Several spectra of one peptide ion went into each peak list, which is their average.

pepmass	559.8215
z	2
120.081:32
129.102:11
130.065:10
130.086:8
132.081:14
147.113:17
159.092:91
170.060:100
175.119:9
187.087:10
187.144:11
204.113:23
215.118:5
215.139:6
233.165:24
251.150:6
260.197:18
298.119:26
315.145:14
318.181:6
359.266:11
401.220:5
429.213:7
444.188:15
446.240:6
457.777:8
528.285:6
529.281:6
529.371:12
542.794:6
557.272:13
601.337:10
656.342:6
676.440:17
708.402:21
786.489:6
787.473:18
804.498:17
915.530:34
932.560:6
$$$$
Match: WQQFGLVLK
Confidence in the match: 0.99
Monoisotopic mass: 1117.6284 Da; Explained intensity: 51%; Bonds covered: 7 of 8; From protein: Chaperone protein HtpG (htpG, P0A6Z3); Protein positions: 375-383; Order not shown by the fragments: G5-L6
Annotation: 159.092 W immonium; 915.530 y8-NH3; 120.081 F immonium; 298.119 b2-NH3; 260.197 y2; 787.473 y7-NH3; 804.498 y7; 147.113 y1; 676.440 y6; 315.145 b2; 529.371 y5; 359.266 y3; 129.102 y1-H2O; 130.086 y1-NH3; 318.181 int. FGL; 932.560 y8; 446.240 int. QFGL

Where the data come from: The sample analysed here came from Escherichia coli. Fragmentation method: HCD.